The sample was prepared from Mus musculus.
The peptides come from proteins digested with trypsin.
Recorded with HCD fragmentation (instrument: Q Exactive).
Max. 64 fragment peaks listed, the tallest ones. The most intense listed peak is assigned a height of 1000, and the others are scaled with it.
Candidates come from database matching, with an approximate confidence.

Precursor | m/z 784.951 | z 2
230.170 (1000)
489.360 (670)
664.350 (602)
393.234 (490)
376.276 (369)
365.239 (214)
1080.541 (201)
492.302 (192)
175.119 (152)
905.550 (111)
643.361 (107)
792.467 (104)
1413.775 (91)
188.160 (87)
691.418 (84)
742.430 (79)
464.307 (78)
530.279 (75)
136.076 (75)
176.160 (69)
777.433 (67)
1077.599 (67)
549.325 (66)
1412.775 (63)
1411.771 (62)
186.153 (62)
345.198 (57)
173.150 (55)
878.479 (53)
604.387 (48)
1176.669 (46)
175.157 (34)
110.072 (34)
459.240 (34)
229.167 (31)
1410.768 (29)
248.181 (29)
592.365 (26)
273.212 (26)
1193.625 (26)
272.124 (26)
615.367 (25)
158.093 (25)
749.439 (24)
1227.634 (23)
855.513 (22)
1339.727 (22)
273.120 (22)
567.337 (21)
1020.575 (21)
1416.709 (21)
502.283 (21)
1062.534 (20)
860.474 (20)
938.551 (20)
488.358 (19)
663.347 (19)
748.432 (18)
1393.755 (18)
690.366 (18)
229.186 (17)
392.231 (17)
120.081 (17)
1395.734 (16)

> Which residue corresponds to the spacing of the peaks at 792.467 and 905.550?
The observed gap, 113.083, agrees with the residue mass of leucine or isoleucine (L/I), 113.084.

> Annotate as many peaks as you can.
376.28 (y1) | 489.36 (y2) | 604.39 (y3) | 691.42 (y4) | 792.47 (y5) | 905.55 (y6) | 1020.58 (y7) | 1077.60 (y8) | 1176.67 (y9) | 393.23 (b1) | 492.30 (b2) | 549.33 (b3) | 664.35 (b4) | 777.43 (b5) | 878.48 (b6) | 1080.54 (b8) | 1193.63 (b9) | 502.28 (y7-NH3++) | 860.47 (b6-H2O) | 1062.53 (b8-H2O) | 365.24 (a1) | 464.31 (a2) | 749.44 (a5) | 272.12 (int. VGD) | 136.08 (imm Y) | 230.17 (cleaved tag)

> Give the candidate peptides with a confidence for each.
(tmt)-YVGDITSDIK(tmt)
Probability: 99%

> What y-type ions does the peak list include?
y1, y2, y3, y4, y5, y6, y7, y8 and y9.

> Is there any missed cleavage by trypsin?
Zero.

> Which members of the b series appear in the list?
b1, b2, b3, b4, b5, b6, b8 and b9.